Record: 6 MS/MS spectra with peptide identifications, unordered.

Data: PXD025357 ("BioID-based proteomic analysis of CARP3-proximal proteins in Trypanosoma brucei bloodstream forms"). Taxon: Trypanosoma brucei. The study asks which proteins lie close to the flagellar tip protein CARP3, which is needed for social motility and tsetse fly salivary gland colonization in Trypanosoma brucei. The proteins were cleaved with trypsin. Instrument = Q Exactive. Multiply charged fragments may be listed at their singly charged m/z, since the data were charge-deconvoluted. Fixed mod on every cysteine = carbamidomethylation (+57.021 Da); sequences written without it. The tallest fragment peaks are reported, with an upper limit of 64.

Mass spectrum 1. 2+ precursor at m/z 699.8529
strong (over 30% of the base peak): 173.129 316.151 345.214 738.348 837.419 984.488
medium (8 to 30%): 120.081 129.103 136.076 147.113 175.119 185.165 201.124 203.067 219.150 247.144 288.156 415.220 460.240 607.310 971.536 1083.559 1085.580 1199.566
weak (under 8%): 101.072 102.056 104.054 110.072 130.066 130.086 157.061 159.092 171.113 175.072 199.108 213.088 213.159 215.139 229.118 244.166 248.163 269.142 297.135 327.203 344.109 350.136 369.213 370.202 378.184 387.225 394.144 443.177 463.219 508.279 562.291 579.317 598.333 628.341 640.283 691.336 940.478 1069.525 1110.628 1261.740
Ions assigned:
  147.113 y1
  248.163 y2
  345.214 y3
  460.240 y4
  607.310 y5
  738.348 y6
  837.419 y7
  984.488 y8
  1083.559 y9
  203.067 b2
  316.151 b3
  415.220 b4
  562.291 b5
  129.103 y1-H2O
  130.086 y1-NH3
  327.203 y3-H2O
  175.072 a2
  288.156 a3
  387.225 a4
  691.336 prec-NH3++
  171.113 internal PT-CO
  185.165 internal LV-CO
  199.108 internal PT
  201.124 internal DL-CO
  213.088 internal DP
  213.159 internal LV
  219.150 internal VF-CO
  229.118 internal DL
  247.144 internal VF
  378.184 internal FVM
  394.144 internal MFD
  104.054 imm(M)
  120.081 imm(F)
Rank 1: SDLVFVMFDPTK
Estimated confidence: 99%
Mods: none
Calculated monoisotopic mass: 1397.6901 Da
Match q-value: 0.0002
Precursor neutral mass: 1397.691 Da

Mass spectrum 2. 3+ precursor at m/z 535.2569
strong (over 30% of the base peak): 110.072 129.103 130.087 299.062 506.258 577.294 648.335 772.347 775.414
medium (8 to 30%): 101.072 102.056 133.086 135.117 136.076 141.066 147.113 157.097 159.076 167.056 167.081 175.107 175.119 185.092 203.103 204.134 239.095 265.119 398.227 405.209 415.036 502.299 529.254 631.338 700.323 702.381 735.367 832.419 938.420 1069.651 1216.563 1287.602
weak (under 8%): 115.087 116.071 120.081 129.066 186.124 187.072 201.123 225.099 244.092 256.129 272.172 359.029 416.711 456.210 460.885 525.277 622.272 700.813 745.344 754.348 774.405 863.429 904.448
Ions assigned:
  175.119 y1
  405.209 y3
  506.258 y4
  577.294 y5
  648.335 y6
  735.367 y7
  832.419 y8
  416.711 y8++
  772.347 b8
  938.420 b10-H2O
  529.254 prec-H2O+++
  256.129 internal TGP
  102.056 imm(E)
Rank 1: KTGPEGSDPSAATTER
Estimated confidence: 90%
Mods: none
Calculated monoisotopic mass: 1602.7485 Da
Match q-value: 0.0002
Precursor neutral mass: 1602.749 Da

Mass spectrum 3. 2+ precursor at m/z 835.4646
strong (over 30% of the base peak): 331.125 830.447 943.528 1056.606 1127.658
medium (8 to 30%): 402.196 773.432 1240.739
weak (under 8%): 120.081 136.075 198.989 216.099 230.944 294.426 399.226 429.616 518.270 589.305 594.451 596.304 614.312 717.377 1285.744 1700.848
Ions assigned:
  518.270 y5
  589.305 y6
  773.432 y8
  830.447 y9
  943.528 y10
  1056.606 y11
  1127.658 y12
  1240.739 y13
  216.099 b2
  331.125 b3
  614.312 b6
  596.304 b6-H2O
  399.226 internal DVLA
Rank 1: SQDVLAILGALASNAAR
Estimated confidence: 99%
Mods: none
Calculated monoisotopic mass: 1668.9159 Da
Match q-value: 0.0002
Precursor neutral mass: 1668.915 Da

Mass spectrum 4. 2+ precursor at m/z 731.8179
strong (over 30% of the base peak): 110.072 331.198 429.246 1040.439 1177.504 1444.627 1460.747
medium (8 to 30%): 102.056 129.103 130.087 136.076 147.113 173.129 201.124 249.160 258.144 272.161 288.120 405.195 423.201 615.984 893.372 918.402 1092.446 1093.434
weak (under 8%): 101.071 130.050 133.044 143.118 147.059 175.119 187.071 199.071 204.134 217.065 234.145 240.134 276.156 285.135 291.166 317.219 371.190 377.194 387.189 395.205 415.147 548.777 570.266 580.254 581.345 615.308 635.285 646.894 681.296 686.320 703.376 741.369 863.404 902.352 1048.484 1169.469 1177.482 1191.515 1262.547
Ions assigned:
  147.113 y1
  276.156 y2
  405.195 y3
  635.285 y5
  893.372 y7
  1040.439 y8
  1177.504 y9
  187.071 b2
  423.201 b4
  570.266 b5
  129.103 y1-H2O
  130.087 y1-NH3
  387.189 y3-H2O
  580.254 y9-H2O++
  681.296 b6-H2O
  1169.469 b10-H2O
  102.056 a1
  258.144 a3
  395.205 a4
  110.072 imm(H)
Rank 1: EGVHFEETEEEK
Estimated confidence: 99%
Mods: none
Calculated monoisotopic mass: 1461.6260 Da
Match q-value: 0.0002
Precursor neutral mass: 1461.621 Da

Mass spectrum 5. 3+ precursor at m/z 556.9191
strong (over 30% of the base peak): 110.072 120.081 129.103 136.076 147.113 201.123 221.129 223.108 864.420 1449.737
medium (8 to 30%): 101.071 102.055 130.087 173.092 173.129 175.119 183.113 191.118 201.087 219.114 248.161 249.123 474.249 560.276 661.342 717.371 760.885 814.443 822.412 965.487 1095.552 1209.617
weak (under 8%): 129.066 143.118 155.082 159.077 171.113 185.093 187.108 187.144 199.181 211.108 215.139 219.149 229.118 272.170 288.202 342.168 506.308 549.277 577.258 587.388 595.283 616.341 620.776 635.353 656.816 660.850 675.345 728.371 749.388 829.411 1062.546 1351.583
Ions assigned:
  147.113 y1
  675.345 y5
  822.412 y6
  577.258 y9++
  620.776 y10++
  229.118 b2
  129.103 y1-H2O
  130.087 y1-NH3
  1351.583 y11-H2O
  211.108 b2-H2O
  102.055 a1
  201.123 a2
  110.072 imm(H)
  120.081 imm(F)
  136.076 imm(Y)
Rank 1: EVAESSDEFHDLYK
Estimated confidence: 90%
Mods: none
Calculated monoisotopic mass: 1667.7315 Da
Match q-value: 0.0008
Precursor neutral mass: 1667.735 Da

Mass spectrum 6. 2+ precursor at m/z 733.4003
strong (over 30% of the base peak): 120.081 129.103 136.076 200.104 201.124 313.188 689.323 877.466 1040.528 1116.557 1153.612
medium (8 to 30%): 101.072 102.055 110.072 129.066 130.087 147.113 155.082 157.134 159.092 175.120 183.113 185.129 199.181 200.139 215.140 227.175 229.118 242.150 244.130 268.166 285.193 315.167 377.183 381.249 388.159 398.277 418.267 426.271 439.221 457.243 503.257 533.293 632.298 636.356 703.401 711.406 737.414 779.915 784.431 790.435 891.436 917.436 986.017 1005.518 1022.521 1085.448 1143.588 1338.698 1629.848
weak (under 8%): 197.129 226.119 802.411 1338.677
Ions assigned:
  147.113 y1
  418.267 y4
  533.293 y5
  703.401 y7
  790.435 y8
  877.466 y9
  1040.528 y10
  1153.612 y11
  129.066 b2
  200.104 b3
  313.188 b4
  426.271 b5
  129.103 y1-H2O
  130.087 y1-NH3
  1022.521 y10-H2O
  802.411 b9-H2O
  101.072 a2
  285.193 a4
  398.277 a5
  136.076 imm(Y)
Rank 1: GAALLYSSGLDGTLK
Estimated confidence: 99%
Mods: none
Calculated monoisotopic mass: 1464.7824 Da
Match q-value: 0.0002
Precursor neutral mass: 1464.786 Da